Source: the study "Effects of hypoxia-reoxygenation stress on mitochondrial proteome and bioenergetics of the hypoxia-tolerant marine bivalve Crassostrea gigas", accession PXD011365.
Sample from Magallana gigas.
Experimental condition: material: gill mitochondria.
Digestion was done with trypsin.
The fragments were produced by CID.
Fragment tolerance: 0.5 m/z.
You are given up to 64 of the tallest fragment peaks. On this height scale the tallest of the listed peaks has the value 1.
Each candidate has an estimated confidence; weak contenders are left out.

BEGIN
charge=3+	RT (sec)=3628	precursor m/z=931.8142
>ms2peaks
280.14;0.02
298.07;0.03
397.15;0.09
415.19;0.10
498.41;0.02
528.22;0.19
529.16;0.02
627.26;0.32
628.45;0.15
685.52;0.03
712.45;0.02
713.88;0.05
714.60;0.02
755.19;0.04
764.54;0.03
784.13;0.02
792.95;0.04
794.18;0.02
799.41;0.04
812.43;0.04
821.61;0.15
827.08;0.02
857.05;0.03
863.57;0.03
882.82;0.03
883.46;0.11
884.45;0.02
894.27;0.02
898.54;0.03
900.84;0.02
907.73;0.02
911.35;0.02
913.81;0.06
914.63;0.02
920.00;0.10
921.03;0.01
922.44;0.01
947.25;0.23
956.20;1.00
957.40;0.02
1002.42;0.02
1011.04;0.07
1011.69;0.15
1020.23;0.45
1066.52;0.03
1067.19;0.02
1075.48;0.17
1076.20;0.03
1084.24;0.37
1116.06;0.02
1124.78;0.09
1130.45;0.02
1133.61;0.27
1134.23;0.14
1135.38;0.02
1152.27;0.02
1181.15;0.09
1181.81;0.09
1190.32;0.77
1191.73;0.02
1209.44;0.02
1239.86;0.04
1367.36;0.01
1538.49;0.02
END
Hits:
#1 [+42.0106]-ATTVIVQQPTAGGTGNPLM[+15.9949]VSTIEGHR | 99%
Modifications: acetylation on the N-terminus and oxidation on M19
Molecular formula: C118H197N35O41S
Precursor mass error: +2.9 ppm
Explained intensity: 81%
Cleavages seen: 14 of 26
Precursor neutral mass: 2792.421 Da
Marked peaks: 298.07 (b3-18) | 397.15 (b4-18) | 415.19 (b4) | 528.22 (b5) | 529.16 (b5+i) | 627.26 (b6) | 628.45 (b6+i) | 685.52 (y12(2+)) | 713.88 (y13(2+)) | 764.54 (y14(2+)) | 792.95 (y15(2+)) | 799.41 (y7) | 812.43 (y16-18(2+)) | 821.61 (y16(2+)) | 857.05 (y17(2+)) | 883.46 (b8) | 884.45 (b8+i) | 894.27 (y26(3+)) | 947.25 (y19-18(2+) or y19-17(2+)) | 956.20 (y19(2+)) | 1011.04 (y20-18(2+)) | 1020.23 (y20(2+)) | 1075.48 (y21-17(2+) or y21-18(2+)) | 1084.24 (y21(2+)) | 1124.78 (y22-18(2+)) | 1133.61 (y22(2+)) | 1181.15 (y23-18(2+)) | 1190.32 (y23(2+)) | 1239.86 (y24(2+))